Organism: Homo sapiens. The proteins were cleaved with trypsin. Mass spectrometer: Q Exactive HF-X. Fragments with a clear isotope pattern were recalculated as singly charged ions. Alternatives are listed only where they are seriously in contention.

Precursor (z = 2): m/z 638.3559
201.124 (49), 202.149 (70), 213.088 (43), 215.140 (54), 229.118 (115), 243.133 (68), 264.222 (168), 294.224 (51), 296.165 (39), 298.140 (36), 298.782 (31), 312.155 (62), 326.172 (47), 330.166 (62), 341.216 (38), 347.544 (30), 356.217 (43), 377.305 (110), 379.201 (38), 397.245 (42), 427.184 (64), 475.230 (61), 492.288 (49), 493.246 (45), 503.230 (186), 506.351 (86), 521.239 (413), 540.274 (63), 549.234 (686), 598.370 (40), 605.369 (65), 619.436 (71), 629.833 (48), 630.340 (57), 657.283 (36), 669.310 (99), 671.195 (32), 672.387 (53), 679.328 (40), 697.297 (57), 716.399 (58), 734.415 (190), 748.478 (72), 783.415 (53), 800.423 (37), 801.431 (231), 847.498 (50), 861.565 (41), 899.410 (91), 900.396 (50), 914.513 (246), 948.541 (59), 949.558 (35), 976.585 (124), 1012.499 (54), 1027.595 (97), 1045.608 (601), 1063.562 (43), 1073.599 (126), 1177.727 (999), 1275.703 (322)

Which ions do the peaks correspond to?
202.15  b2-H3PO4+
264.22  y2+
356.22  int. LEI
377.31  y3+
506.35  y4+
619.44  y5+
657.28  b5+
672.39  b6-H3PO4+
748.48  y6+
801.43  b7-H3PO4+
861.57  y7+
899.41  b7+
914.51  b8-H3PO4+
976.59  y8+
1012.50  b8+
1027.60  b9-H3PO4+
1045.61  y9-H3PO4+
1275.70  precursor+

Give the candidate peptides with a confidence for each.
1. K[Label:2H(4)]S[Phospho]DLEIELLK[Label:2H(4)] (near certain)

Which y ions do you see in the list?
y2, y3, y4, y5, y6, y7 and y8.

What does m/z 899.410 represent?
The signal at m/z 899.410 corresponds to b7+, namely the first 7 residues (KSDLEIE), charge 1+.